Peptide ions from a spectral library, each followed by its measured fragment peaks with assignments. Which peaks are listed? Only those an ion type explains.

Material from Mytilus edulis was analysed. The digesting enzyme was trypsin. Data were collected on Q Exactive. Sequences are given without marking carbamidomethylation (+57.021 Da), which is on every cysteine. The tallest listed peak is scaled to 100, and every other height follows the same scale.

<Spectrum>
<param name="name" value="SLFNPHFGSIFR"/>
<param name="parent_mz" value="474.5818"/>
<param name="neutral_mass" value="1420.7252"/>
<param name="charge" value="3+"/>
<productMz>110.071 120.080 158.092 173.128 175.118 201.123 207.123 234.123 235.120 257.139 262.117 285.133 305.158 432.228 480.754 579.323 639.320 709.369 726.391 863.447 960.502 1074.534</productMz>
<RelativeIntensity>27 56 2 100 10 16 7 2 21 2 8 7 3 26 16 29 2 2 55 12 19 2</RelativeIntensity>
<ann>"imm H" "imm F" "y1-NH3" "a2" "y1" "b2" "internal-PH-CO" "internal-FN-CO" "internal-PH" "internal-HF-CO" "internal-FN" "internal-HF" "y2-NH3" "y7++" "y8++" "y5" "internal-PHFGSI" "y6-NH3" "y6" "y7" "y8" "y9"</ann>
</Spectrum>
Certainty: very high

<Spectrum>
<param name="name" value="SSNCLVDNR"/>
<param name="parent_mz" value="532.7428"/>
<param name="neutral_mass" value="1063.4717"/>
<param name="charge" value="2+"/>
<productMz>86.097 87.055 88.039 147.076 158.092 175.071 175.118 187.107 202.083 215.102 246.126 271.103 272.134 274.120 275.080 289.161 387.161 388.162 404.188 503.257 616.341 776.372 873.389 890.422</productMz>
<RelativeIntensity>14 41 8 21 4 18 14 8 6 4 8 8 16 8 11 100 4 8 34 70 54 35 11 14</RelativeIntensity>
<ann>"imm L/I" "imm N" "imm D" "a2" "y1-NH3" "b2" "y1" "internal-VD-CO" "internal-SN" "internal-VD" "internal-CL-CO" "b3-H2O" "y2-NH3" "internal-CL" "internal-NC" "y2" "y3-NH3" "internal-NCL" "y3" "y4" "y5" "y6" "y7-NH3" "y7"</ann>
</Spectrum>
Certainty: very high

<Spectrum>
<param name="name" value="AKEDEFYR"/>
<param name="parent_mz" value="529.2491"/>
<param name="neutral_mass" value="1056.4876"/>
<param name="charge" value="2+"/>
<productMz>84.045 84.081 101.107 102.055 120.080 136.075 158.091 175.118 183.112 200.139 321.154 329.179 338.182 485.246 493.730 614.291 729.317 858.358</productMz>
<RelativeIntensity>20 98 6 11 14 34 7 28 7 12 6 7 7 11 10 32 41 100</RelativeIntensity>
<ann>"imm E-H2O" "imm K-NH3" "imm K" "imm E" "imm F" "imm Y" "y1-NH3" "y1" "b2-NH3" "b2" "y2-NH3" "b3" "y2" "y3" "y7++" "y4" "y5" "y6"</ann>
</Spectrum>
Certainty: very high

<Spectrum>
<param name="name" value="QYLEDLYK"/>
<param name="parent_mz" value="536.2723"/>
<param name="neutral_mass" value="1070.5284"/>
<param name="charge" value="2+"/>
<productMz>84.045 84.081 86.097 101.071 102.055 129.102 130.086 136.075 147.112 215.138 243.133 245.076 264.133 274.118 310.175 358.159 387.202 423.258 516.247 527.265 527.760 538.285 631.270 649.315 667.328 744.351 780.411</productMz>
<RelativeIntensity>14 25 100 9 6 25 24 64 33 5 8 7 14 15 29 21 6 9 6 13 8 18 40 9 27 13 20</RelativeIntensity>
<ann>"imm E-H2O" "imm K-NH3" "imm L/I" "a1" "imm E" "y1-H2O" "y1-NH3" "imm Y" "y1" "internal-LE-CO" "internal-LE" "internal-ED" "a2" "b2-H2O" "y2" "internal-LED" "b3-H2O" "y3" "b4-H2O" "precursor-H2O++" "precursor-NH3++" "y4" "b5-H2O" "y5-H2O" "y5" "b6-H2O" "y6"</ann>
</Spectrum>
Certainty: very high

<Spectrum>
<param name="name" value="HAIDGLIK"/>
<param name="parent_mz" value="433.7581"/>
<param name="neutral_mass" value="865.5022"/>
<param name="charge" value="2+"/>
<productMz>84.081 86.097 110.071 129.102 130.086 147.112 181.108 201.123 209.104 229.118 260.196 357.175 494.229 579.324 589.312 607.320 729.443</productMz>
<RelativeIntensity>22 100 31 27 17 22 7 9 13 10 5 5 10 8 5 12 3</RelativeIntensity>
<ann>"imm K-NH3" "imm L/I" "imm H" "y1-H2O" "y1-NH3" "y1" "a2" "internal-ID-CO" "b2" "internal-ID" "y2" "internal-AIDG" "b5" "a6" "b6-H2O" "b6" "y7"</ann>
</Spectrum>
Certainty: very high